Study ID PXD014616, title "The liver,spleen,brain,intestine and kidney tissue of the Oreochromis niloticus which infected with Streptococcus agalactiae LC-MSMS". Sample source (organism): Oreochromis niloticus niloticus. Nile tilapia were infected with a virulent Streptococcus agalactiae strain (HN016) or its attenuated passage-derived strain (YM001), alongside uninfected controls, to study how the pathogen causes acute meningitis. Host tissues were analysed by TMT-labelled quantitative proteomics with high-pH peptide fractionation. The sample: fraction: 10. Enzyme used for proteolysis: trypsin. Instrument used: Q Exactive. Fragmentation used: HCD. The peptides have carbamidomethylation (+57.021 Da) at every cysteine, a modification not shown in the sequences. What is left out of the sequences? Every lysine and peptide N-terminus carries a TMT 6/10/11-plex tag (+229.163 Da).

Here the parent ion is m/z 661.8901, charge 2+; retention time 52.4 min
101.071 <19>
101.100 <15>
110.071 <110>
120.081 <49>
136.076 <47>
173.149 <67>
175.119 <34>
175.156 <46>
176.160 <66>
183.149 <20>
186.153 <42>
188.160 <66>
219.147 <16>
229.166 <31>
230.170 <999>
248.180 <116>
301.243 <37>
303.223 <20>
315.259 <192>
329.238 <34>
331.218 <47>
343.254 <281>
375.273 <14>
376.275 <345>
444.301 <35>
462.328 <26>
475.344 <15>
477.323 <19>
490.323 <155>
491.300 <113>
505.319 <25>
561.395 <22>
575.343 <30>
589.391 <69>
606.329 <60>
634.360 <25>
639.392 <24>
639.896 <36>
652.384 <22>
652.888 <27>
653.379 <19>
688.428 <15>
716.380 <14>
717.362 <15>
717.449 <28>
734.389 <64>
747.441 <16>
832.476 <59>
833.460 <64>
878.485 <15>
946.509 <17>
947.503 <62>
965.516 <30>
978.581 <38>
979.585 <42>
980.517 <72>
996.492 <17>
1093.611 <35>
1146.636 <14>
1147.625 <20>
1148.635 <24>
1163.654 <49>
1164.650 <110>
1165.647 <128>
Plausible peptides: {"LFVQDDK": "confident, 99%"}
Modifications: only the fixed ones
Formula: C55[13C]8H101N11[15N]2O17
Monoisotopic mass: 1321.7647 Da
Precursor error: +0.7 ppm
Cleavages seen: 6 of 6
Protein match: Dipeptidyl peptidase 3 (DPP3, A0A669F1C1)
Location: 479-485
Peak annotations:
101.071	Q immonium
120.081	F immonium
230.170	whole tag
315.259	a1+
343.254	b1+
376.275	y1+
462.328	a2+
490.323	b2+
491.300	y2+
561.395	a3+
589.391	b3+
606.329	y3+
652.888	p-H2O++
653.379	p-NH3++
716.380	y4-H2O+
717.362	y4-NH3+
717.449	b4+
734.389	y4+
832.476	b5+
833.460	y5+
947.503	b6+
980.517	y6+